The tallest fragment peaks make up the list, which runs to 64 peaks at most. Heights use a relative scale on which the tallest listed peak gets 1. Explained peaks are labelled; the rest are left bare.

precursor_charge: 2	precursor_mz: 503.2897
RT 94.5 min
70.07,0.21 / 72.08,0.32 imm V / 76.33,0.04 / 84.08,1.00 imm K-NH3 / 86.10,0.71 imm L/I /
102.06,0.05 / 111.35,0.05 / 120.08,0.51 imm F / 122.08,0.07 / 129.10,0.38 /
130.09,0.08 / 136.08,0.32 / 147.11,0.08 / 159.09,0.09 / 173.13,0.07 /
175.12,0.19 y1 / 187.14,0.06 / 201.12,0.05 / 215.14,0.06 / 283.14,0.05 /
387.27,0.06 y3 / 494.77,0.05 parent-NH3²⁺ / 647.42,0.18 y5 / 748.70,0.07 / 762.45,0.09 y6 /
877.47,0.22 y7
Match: KDDLFLVR
Conf.: near certain
Modifications: none
Precursor error: -0.6 ppm
Observed mass: 1004.565 Da

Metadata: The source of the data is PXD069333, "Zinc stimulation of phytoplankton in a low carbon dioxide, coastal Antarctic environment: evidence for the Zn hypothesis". Experimental condition: organism: marine phytoplankton community (marine metagenome); material: seawater particulate biomass on GFF filter; setting: coastal Antarctic surface ocean, shipboard incubation. The protein sample was treated with trypsin for digestion. Tandem mass spectra were obtained on Orbitrap Fusion.